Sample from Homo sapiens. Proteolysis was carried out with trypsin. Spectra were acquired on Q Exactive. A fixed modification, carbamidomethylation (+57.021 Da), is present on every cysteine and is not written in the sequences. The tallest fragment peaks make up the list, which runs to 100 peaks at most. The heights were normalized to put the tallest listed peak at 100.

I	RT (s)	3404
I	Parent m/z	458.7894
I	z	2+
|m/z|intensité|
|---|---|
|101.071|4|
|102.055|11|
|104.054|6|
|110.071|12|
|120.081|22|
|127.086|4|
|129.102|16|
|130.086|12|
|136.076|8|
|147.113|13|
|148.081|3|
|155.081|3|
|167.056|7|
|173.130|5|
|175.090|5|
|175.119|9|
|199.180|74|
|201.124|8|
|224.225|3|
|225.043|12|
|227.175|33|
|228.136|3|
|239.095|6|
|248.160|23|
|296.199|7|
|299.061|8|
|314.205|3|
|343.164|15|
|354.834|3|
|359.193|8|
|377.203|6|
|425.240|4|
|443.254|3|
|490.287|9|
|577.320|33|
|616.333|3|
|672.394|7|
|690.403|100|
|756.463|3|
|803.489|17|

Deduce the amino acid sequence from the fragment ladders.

With a charge of 2+, the precursor at m/z 458.7894 amounts to 915.564 Da as a neutral molecule.

y series, read from the C-terminus, starting from water plus a proton (19.018):
y1 147.113: +128.095 = K
y2 248.160: +101.047 = T
y3 377.203: +129.043 = E
y4 490.287: +113.084 = L/I
y5 577.320: +87.033 = S
y6 690.403: +113.083 = L/I
y7 803.489: +113.086 = L/I
Last y ion to MH+: 113.08 = L/I

Answer: the peptide is LLLSLETK, with calculated mass 915.564 Da. These steps cannot tell L from I.

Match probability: 99%
Ions assigned: E immonium 102.055, y1-H2O 129.102, y1-NH3 130.086, y1 147.113, LS-CO internal 173.130, a2 199.180, LS internal 201.124, b2 227.175, y2 248.160, LLS-H2O internal 296.199, LLS internal 314.205, y3-H2O 359.193, y3 377.203, LSLE internal 443.254, y4 490.287, y5 577.320, y6-H2O 672.394, y6 690.403, y7 803.489